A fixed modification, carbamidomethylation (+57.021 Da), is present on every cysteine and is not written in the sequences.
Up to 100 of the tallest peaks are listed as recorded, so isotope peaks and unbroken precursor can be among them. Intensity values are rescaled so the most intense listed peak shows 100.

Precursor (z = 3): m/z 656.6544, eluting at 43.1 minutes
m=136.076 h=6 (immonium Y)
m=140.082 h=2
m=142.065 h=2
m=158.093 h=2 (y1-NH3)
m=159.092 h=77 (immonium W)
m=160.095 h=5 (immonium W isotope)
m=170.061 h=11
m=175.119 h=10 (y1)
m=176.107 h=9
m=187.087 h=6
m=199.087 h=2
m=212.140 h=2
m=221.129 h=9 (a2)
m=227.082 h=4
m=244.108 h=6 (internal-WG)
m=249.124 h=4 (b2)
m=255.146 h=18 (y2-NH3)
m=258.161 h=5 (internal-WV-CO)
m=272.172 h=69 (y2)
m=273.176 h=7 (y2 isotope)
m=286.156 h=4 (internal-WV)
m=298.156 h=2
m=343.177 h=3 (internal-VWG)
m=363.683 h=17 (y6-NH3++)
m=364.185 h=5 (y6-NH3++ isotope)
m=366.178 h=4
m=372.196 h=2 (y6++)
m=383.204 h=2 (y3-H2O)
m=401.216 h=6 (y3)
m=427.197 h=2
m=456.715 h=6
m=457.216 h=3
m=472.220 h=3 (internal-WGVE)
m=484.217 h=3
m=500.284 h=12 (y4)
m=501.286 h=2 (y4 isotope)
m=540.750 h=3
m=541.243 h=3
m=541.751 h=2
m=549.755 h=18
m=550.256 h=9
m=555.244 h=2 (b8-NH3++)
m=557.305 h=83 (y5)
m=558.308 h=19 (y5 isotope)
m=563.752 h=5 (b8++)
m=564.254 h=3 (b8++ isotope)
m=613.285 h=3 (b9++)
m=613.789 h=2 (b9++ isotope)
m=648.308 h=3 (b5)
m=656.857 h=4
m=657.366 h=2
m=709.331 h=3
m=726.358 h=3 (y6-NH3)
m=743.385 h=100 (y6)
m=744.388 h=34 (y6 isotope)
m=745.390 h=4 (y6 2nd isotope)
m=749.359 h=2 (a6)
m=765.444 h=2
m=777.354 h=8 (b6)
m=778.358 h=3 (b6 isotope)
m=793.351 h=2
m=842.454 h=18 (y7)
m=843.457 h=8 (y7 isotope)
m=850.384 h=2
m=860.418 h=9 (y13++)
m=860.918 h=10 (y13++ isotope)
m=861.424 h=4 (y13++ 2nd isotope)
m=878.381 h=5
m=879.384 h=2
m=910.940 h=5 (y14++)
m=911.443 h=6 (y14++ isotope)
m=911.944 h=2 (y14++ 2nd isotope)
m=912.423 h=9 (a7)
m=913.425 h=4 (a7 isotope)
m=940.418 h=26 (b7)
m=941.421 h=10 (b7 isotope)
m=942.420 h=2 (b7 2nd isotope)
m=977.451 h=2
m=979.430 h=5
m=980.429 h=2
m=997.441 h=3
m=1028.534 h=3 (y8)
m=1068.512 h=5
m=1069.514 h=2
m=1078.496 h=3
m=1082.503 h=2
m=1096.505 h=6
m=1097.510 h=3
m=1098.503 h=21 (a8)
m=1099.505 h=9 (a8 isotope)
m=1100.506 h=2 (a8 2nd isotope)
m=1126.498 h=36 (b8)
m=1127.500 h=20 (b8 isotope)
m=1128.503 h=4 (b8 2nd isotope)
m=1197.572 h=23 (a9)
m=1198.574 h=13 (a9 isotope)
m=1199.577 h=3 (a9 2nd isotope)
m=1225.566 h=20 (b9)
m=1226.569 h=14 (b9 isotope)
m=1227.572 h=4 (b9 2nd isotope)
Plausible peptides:
#1 FTNEREYWVWGVEPR, probability 0.99
Modifications: none; Molecular formula: C92H126N24O25; Mass error: +4.5 ppm; Share of listed intensity explained: 85%; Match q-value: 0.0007; Protein match: Putative Iron(III) dicitrate transport protein FecA (NITINOP_1884, A0A0S4KUJ1); Order not fixed by the main ion series: N3-R5

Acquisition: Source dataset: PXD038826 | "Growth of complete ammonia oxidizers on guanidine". The sample material stems from Candidatus Nitrospira inopinata. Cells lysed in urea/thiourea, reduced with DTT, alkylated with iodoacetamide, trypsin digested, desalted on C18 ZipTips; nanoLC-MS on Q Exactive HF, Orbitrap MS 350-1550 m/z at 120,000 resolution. Peptides were generated by digestion with trypsin. Spectra were acquired by HCD fragmentation; the instrument was Q Exactive HF.